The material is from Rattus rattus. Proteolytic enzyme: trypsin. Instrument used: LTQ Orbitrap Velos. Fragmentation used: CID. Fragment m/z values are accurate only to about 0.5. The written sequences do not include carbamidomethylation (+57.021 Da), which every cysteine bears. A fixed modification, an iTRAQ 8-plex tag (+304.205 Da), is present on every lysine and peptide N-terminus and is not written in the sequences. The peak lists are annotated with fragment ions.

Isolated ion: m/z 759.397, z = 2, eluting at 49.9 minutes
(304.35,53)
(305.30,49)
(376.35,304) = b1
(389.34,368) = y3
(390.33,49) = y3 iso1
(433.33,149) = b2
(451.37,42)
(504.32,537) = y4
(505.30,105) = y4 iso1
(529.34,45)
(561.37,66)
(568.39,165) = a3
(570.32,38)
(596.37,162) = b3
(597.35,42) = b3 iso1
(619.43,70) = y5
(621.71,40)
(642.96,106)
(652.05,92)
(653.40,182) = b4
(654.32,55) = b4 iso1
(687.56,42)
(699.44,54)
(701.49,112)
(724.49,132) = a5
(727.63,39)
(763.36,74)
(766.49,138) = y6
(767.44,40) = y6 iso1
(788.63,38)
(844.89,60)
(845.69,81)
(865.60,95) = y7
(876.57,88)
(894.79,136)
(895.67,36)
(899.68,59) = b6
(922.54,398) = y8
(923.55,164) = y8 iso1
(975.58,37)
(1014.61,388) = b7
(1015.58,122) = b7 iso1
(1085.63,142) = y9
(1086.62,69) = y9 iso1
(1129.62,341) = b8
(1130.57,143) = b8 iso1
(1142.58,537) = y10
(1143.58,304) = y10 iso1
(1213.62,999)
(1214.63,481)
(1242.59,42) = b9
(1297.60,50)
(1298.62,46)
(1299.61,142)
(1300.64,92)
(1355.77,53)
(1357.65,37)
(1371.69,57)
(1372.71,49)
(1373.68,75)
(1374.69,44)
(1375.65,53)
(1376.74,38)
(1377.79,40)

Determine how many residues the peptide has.
Residues: 11.

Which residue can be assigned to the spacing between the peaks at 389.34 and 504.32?
The interval measures 114.98 and matches aspartate (D), residue mass 115.03.

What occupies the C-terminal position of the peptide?
The residue is arginine (R).

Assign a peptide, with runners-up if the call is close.
AGYGVFDDITR - very high

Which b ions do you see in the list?
b1, b2, b3, b4, b6, b7, b8 and b9.

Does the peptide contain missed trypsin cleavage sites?
No site was missed.

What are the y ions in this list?
y3, y4, y5, y6, y7, y8, y9 and y10.